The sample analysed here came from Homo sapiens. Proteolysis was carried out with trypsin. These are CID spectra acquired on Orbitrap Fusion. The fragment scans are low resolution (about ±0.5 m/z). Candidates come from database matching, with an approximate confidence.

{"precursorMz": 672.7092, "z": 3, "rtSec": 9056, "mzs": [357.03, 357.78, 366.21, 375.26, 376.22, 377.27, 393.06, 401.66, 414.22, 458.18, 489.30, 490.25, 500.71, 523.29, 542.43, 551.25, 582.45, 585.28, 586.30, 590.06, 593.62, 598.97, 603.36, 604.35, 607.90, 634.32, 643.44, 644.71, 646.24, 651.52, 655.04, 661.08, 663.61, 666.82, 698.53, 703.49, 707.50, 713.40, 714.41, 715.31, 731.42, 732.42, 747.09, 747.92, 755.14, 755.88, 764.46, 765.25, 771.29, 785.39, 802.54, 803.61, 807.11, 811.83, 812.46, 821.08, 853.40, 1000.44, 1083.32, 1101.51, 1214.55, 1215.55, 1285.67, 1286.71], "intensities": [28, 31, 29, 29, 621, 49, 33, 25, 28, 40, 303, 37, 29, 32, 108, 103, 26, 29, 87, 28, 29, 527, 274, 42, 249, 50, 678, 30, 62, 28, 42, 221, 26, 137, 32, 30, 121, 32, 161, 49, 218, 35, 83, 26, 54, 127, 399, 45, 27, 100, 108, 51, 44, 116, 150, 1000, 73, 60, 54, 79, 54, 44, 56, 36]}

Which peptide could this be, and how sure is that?
HPQLDYVFTLAQNLK[TMT6plex]
Estimated probability: 99%

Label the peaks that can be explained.
366.21 is y4(2+); 376.22 is y1; 377.27 is y1 iso1; 489.30 is y2; 490.25 is y2 iso1; 500.71 is b8(2+); 542.43 is b9-H2O(2+); 551.25 is b9(2+); 582.45 is y8(2+); 586.30 is y3-NH3; 598.97 is b10-H2O(2+); 603.36 is y3; 604.35 is y3 iso1; 607.90 is b10(2+); 643.44 is b11(2+); 666.82 is parent-H2O(3+); 707.50 is b12(2+); 714.41 is y4-NH3; 715.31 is y4-NH3 iso1; 731.42 is y4; 732.42 is y4 iso1; 764.46 is b13(2+); 785.39 is y5-NH3; 802.54 is y5; 803.61 is y5 iso1; 811.83 is b14-H2O(2+); 821.08 is b14(2+); 853.40 is b7; 1000.44 is b8; 1101.51 is b9; 1214.55 is b10; 1215.55 is b10 iso1; 1285.67 is b11; 1286.71 is b11 iso1

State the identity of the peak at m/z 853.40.
The peak at m/z 853.40 is the ion b7, which here means the first 7 residues (HPQLDYV), charge 1+.